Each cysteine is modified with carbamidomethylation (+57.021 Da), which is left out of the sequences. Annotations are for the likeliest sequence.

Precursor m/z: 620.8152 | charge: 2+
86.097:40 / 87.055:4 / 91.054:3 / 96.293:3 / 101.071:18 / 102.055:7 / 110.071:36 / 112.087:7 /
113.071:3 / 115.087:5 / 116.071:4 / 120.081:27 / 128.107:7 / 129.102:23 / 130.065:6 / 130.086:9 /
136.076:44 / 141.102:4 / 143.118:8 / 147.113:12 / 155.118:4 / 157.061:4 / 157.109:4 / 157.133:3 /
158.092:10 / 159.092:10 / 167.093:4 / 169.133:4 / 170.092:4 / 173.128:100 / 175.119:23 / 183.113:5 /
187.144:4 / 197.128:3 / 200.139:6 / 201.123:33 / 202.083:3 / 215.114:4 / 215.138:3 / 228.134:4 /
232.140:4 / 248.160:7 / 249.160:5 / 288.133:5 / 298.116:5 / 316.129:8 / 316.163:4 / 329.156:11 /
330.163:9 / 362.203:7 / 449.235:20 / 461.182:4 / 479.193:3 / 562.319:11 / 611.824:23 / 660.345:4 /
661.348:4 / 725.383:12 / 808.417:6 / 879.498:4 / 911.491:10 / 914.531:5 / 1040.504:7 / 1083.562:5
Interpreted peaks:
147.113  y1 +K
248.160  y2 +T
362.203  y3 +N
449.235  y4 +S
562.319  y5 +L
725.383  y6 +Y
1040.504  y8 +EW
201.123  b2 +TV
330.163  b3 +E
129.102  y1-H2O
130.086  y1-NH3
183.113  b2-H2O
173.128  a2
202.083  SN internal
288.133  EW-CO internal
298.116  EW-H2O internal
316.129  EW internal
461.182  EWY-H2O internal
479.193  EWY internal
86.097  L/I immonium
87.055  N immonium
102.055  E immonium
136.076  Y immonium
159.092  W immonium
Candidates, best first:
1. TVEWYLSNTK, 99%
Mods: none; Formula: C57H85N13O18; Matched intensity: 56%; Bonds covered: 8 of 9; Protein match: dTDP-glucose 4,6-dehydratase 1 (rfbB, P37759); Residues: 330-339; Species: Escherichia coli; Order not fixed by the main ion series: T1-V2

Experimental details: Derived from Escherichia coli. For digestion, trypsin was used. Fragmentation: HCD; instrument: Q Exactive.